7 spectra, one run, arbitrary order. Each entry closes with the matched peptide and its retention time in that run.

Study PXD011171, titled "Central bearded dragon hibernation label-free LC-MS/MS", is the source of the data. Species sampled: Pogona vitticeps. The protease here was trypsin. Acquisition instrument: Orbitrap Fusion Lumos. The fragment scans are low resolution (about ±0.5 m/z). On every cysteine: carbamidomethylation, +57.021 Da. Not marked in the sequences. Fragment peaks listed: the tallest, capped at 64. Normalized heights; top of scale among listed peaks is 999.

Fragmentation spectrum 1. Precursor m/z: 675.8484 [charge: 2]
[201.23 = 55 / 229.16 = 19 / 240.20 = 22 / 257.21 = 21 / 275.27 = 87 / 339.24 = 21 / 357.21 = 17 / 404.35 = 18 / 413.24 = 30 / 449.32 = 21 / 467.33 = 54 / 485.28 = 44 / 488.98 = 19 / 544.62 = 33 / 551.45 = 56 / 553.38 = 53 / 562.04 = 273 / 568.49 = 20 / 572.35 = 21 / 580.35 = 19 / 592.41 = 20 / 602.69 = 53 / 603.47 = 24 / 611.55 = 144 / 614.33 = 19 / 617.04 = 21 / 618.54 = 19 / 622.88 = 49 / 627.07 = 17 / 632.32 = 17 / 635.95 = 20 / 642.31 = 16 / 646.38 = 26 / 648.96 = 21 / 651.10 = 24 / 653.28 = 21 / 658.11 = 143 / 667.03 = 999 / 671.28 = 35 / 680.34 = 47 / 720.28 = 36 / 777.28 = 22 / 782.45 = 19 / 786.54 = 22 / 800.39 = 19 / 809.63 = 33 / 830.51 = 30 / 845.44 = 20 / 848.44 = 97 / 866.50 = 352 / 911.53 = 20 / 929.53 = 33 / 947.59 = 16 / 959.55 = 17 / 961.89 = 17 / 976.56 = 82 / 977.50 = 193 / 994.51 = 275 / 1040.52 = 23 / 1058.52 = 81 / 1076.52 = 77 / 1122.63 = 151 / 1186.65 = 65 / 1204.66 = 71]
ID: EVKQGEEFEKK
Match probability: 99%
Other contenders: none in contention
Peak assignments:
275.27  y2
551.45  y4
680.34  y5
866.50  y7
994.51  y8
1122.63  y9
562.04  y9++
611.55  y10++
229.16  b2
357.21  b3
485.28  b4
671.28  b6
800.39  b7
1076.52  b9
257.21  y2-H2O
848.44  y7-H2O
976.56  y8-H2O
977.50  y8-NH3
339.24  b3-H2O
467.33  b4-H2O
653.28  b6-H2O
782.45  b7-H2O
929.53  b8-H2O
1058.52  b9-H2O
1186.65  b10-H2O
201.23  a2
667.03  parent-H2O++
Recorded at 29.9 min

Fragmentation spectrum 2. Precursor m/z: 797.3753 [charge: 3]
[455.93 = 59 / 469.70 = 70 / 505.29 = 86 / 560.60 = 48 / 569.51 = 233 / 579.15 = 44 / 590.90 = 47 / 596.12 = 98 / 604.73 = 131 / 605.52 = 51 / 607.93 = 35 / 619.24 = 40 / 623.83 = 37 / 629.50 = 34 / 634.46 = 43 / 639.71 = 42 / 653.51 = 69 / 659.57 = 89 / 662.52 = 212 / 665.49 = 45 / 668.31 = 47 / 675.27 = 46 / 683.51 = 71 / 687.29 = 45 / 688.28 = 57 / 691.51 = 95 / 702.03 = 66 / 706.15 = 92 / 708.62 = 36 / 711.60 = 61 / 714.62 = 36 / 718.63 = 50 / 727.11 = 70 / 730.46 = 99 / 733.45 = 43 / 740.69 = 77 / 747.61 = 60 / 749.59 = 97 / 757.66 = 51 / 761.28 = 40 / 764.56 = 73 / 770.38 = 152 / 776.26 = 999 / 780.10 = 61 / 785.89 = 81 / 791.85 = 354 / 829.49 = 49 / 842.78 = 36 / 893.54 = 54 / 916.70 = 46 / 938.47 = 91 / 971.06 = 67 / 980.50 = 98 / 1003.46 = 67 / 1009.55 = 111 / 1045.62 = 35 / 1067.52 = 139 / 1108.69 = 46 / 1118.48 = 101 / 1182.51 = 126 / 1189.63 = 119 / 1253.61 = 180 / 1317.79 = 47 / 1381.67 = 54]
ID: TAQTRENHAKADSSVSQEQM(+15.99)R
Match probability: 99%
Other contenders: none in contention
Peak assignments:
893.54  y7
980.50  y8
1067.52  y9
1182.51  y10
1253.61  y11
1381.67  y12
691.51  y12++
727.11  y13++
1045.62  y18++
687.29  b6
938.47  b8
1009.55  b9
505.29  b9++
569.51  b10++
662.52  b12++
706.15  b13++
749.59  b14++
971.06  b18++
1108.69  b20++
596.12  b11-H2O++
604.73  b11++ or b17+++
791.85  parent-H2O+++
Recorded at 27.2 min

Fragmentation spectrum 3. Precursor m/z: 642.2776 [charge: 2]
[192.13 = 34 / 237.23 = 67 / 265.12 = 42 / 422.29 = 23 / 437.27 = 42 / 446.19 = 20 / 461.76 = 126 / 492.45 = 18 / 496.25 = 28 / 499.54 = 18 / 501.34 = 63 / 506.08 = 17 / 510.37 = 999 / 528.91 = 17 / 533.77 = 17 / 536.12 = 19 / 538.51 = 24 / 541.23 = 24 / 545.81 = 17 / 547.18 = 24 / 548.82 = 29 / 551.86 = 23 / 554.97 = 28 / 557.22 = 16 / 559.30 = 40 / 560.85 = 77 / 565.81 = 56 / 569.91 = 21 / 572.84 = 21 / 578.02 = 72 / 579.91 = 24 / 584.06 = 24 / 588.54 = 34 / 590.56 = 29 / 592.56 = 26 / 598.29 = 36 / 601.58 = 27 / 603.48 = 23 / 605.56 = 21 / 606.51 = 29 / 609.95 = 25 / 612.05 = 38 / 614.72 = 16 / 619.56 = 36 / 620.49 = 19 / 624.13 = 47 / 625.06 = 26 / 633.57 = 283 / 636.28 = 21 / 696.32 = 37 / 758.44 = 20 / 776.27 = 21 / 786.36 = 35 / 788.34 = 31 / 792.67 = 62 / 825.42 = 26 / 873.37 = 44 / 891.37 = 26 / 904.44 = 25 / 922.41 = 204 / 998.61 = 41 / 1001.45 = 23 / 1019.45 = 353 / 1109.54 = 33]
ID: YTPPEHHCDK
Match probability: 99%
Other contenders: none in contention
Peak assignments:
422.29  y3
559.30  y4
696.32  y5
825.42  y6
922.41  y7
461.76  y7++
1019.45  y8
510.37  y8++
265.12  b2
541.23  y4-H2O
904.44  y7-H2O
1001.45  y8-H2O
237.23  a2
633.57  parent-H2O++
Recorded at 27.2 min

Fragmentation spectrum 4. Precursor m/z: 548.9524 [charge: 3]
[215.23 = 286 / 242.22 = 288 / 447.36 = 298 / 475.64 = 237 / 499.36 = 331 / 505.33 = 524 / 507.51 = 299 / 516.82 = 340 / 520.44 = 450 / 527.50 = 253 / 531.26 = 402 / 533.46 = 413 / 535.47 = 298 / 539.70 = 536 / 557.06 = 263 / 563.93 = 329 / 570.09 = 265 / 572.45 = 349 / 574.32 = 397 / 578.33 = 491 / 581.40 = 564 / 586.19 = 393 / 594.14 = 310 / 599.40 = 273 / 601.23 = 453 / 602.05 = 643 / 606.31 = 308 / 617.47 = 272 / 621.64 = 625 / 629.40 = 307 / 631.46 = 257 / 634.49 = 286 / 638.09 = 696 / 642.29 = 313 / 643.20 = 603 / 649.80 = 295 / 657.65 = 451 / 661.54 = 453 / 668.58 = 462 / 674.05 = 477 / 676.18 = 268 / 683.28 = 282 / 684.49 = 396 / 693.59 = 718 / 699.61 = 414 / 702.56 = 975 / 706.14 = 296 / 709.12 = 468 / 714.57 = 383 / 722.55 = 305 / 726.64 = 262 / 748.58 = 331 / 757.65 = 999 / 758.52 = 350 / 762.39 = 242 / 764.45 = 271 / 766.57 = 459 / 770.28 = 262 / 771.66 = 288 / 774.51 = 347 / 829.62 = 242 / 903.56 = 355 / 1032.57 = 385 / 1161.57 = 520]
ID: IQEIEEELQKTER
Match probability: 99%
Other contenders: none in contention
Peak assignments:
533.46  y4
661.54  y5
774.51  y6
903.56  y7
1032.57  y8
516.82  y8++
1161.57  y9
581.40  y9++
638.09  y10++
702.56  y11++
766.57  y12++
242.22  b2
557.06  b9++
Recorded at 47.1 min

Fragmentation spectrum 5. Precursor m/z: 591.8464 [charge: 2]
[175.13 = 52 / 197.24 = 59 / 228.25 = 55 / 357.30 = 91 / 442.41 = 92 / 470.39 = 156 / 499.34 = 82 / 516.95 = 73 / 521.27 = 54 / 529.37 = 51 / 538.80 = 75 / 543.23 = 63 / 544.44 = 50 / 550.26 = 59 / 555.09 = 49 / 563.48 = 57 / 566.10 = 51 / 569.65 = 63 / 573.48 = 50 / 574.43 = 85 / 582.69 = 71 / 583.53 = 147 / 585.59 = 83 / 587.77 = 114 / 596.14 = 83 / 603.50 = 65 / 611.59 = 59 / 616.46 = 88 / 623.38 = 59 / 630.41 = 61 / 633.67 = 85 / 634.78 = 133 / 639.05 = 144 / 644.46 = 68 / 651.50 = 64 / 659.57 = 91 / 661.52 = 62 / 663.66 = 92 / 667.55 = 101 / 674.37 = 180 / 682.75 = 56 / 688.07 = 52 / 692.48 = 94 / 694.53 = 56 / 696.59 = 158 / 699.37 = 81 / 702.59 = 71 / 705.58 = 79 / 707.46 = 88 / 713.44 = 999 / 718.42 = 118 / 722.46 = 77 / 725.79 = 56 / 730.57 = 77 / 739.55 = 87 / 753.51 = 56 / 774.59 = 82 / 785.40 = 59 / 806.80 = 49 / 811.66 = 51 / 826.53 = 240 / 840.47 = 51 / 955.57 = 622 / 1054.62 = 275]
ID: KVELPSVSPAR
Match probability: 99%
Other contenders: none in contention
Peak assignments:
175.13  y1
529.37  y5
616.46  y6
713.44  y7
826.53  y8
955.57  y9
1054.62  y10
228.25  b2
357.30  b3
470.39  b4
753.51  b7
840.47  b8
442.41  a4
Recorded at 42.9 min

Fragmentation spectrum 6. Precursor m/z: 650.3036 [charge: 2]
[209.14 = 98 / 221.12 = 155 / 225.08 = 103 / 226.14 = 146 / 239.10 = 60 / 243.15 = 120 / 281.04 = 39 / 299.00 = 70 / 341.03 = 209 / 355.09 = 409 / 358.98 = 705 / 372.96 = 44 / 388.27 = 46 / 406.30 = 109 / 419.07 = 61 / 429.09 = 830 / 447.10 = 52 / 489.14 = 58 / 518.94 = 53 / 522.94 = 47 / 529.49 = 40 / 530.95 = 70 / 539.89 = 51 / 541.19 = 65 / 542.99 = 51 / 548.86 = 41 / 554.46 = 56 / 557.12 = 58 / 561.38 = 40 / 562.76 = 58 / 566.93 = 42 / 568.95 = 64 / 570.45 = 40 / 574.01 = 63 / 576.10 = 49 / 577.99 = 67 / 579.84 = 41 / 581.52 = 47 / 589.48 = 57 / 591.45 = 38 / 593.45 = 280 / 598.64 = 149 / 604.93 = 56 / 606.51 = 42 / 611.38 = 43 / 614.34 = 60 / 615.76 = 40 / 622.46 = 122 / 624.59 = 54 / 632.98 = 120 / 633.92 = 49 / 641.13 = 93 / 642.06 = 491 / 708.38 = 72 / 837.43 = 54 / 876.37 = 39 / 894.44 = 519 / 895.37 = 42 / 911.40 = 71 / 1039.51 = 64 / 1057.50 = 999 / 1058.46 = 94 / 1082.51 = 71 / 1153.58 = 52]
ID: NKYGEDSCKAK
Match probability: 99%
Other contenders: none in contention
Peak assignments:
708.38  y6
355.09  y6++
837.43  y7
894.44  y8
1057.50  y9
243.15  b2
406.30  b3
1082.51  b9
1153.58  b10
876.37  y8-H2O
1039.51  y9-H2O
225.08  b2-H2O
226.14  b2-NH3
388.27  b3-H2O
593.45  y5 or y10++
641.13  parent-H2O++
895.37  y8 M+1
1058.46  y9 M+1
Recorded at 25.0 min

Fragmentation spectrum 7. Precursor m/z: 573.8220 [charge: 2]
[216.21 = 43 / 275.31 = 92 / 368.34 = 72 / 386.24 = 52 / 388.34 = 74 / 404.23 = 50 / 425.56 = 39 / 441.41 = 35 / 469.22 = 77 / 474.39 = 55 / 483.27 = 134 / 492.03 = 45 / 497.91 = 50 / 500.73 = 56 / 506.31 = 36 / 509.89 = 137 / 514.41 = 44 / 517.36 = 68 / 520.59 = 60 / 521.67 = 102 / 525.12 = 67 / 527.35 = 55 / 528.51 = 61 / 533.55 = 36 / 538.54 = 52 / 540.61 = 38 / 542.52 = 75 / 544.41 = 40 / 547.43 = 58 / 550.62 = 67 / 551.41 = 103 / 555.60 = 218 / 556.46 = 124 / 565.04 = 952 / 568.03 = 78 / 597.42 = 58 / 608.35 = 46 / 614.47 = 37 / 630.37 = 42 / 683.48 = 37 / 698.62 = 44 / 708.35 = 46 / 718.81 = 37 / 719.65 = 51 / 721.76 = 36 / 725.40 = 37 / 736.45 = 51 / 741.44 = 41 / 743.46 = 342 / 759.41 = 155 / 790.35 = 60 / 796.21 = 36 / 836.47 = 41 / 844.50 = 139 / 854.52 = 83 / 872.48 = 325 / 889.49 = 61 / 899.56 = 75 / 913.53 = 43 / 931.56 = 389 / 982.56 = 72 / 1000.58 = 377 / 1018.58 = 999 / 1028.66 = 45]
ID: KSSTPEEIKK
Match probability: 99%
Other contenders: none in contention
Peak assignments:
388.34  y3
517.36  y4
743.46  y6
844.50  y7
931.56  y8
1018.58  y9
509.89  y9++
216.21  b2
404.23  b4
630.37  b6
759.41  b7
872.48  b8
1000.58  b9
725.40  y6-H2O
913.53  y8-H2O
386.24  b4-H2O
483.27  b5-H2O
741.44  b7-H2O
854.52  b8-H2O
982.56  b9-H2O
275.31  y2 or a3
565.04  parent-H2O++
Recorded at 26.5 min